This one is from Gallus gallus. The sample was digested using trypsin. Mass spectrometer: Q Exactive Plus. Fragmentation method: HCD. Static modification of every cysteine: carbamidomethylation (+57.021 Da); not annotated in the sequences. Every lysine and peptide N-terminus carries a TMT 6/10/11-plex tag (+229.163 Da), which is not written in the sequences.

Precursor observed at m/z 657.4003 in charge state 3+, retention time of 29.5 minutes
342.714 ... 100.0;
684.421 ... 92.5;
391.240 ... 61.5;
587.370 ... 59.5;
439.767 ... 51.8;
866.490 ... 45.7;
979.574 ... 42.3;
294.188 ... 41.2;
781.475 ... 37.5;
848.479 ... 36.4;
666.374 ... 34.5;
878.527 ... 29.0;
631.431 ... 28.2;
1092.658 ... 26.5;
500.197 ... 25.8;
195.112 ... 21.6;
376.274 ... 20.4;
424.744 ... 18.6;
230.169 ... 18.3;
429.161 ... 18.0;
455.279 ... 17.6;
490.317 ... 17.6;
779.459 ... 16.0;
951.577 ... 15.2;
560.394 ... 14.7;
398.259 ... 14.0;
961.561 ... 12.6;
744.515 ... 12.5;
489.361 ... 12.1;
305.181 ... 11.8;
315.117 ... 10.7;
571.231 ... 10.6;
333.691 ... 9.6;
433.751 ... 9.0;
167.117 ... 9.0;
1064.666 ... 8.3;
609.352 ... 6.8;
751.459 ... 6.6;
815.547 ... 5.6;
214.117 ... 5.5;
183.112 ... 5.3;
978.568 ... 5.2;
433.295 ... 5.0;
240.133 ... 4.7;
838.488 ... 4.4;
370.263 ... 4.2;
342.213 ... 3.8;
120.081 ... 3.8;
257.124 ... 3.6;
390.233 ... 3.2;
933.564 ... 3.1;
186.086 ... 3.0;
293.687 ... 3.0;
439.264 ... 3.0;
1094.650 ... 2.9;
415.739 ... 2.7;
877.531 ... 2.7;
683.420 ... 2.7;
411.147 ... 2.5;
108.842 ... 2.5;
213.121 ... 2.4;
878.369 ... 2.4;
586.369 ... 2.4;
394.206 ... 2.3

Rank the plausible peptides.
PAGPGGLSLLPPPPGGK, 0.99

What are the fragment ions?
{"167.117": "int PP-CO", "195.112": "int PP", "230.169": "intact tag", "294.188": "y4(2+)", "342.714": "y5(2+)", "370.263": "a2", "376.274": "y1", "391.240": "y6(2+)", "398.259": "b2", "433.295": "y2", "439.767": "y7(2+)", "455.279": "b3", "490.317": "y3", "587.370": "y4", "609.352": "b5", "666.374": "b6", "684.421": "y5", "751.459": "a7", "779.459": "b7", "781.475": "y6", "848.479": "b8-H2O", "866.490": "b8", "878.527": "y7", "951.577": "a9", "961.561": "b9-H2O", "979.574": "b9", "1064.666": "a10", "1092.658": "b10"}

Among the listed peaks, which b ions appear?
b2, b3, b5, b6, b7, b8, b9 and b10.

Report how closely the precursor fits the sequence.
With a calculated m/z of 657.3995, the error comes to +1.2 ppm.

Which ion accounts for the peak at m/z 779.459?
The annotation at m/z 779.459 is b7, which stands for the first 7 residues (PAGPGGL), charge 1+.